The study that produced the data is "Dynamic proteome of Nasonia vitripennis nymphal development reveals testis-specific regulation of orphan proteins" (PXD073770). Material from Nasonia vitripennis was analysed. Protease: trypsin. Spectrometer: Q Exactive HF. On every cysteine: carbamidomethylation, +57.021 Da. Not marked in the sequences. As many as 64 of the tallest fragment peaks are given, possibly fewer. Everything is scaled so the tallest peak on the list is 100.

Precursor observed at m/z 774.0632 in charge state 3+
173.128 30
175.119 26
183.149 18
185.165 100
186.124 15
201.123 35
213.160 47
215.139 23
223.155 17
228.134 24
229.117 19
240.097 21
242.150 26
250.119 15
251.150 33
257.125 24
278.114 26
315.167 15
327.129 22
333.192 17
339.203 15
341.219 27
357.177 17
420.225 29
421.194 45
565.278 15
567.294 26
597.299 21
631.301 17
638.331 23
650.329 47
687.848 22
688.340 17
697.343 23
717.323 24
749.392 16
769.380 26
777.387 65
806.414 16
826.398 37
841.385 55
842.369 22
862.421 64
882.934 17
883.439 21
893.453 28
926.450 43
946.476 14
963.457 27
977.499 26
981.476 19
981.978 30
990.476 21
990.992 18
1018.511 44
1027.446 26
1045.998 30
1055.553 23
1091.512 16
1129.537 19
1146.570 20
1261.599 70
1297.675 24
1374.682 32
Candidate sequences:
1. VLQQSLNYIDQGVSHAFSWK (confidence 0.99)
Formula: C106H158N28O31 | Error: +1.3 ppm | Backbone bonds with an ion: 15 of 19 | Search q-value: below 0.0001 | Observed mass: 2319.168 Da
Fragment matches:
173.128 30 SL-CO internal
175.119 26 unknown
183.149 18 unknown
185.165 100 a2
186.124 15 unknown
201.123 35 SL internal
213.160 47 b2
215.139 23 unknown
223.155 17 unknown
228.134 24 LN internal
229.117 19 ID internal
240.097 21 unknown
242.150 26 LQ internal
250.119 15 NY-CO internal
251.150 33 unknown
257.125 24 QQ internal
278.114 26 NY internal
315.167 15 SLN internal
327.129 22 unknown
333.192 17 y2
339.203 15 unknown
341.219 27 b3
357.177 17 IDQ internal
420.225 29 y3
421.194 45 unknown
565.278 15 y10-NH3²⁺
567.294 26 y4
597.299 21 unknown
631.301 17 y11²⁺
638.331 23 y5
650.329 47 unknown
687.848 22 y12²⁺
688.340 17 unknown
697.343 23 unknown
717.323 24 unknown
749.392 16 unknown
769.380 26 y13²⁺
777.387 65 unknown
806.414 16 unknown
826.398 37 y14²⁺
841.385 55 unknown
842.369 22 unknown
862.421 64 y7
882.934 17 y15²⁺
883.439 21 y15²⁺ 13C
893.453 28 unknown
926.450 43 y16²⁺
946.476 14 unknown
963.457 27 unknown
977.499 26 unknown
981.476 19 y17-H2O²⁺
981.978 30 y17-NH3²⁺
990.476 21 unknown
990.992 18 unknown
1018.511 44 y9
1027.446 26 unknown
1045.998 30 y18-NH3²⁺
1055.553 23 unknown
1091.512 16 unknown
1129.537 19 y10-NH3
1146.570 20 y10
1261.599 70 y11
1297.675 24 unknown
1374.682 32 y12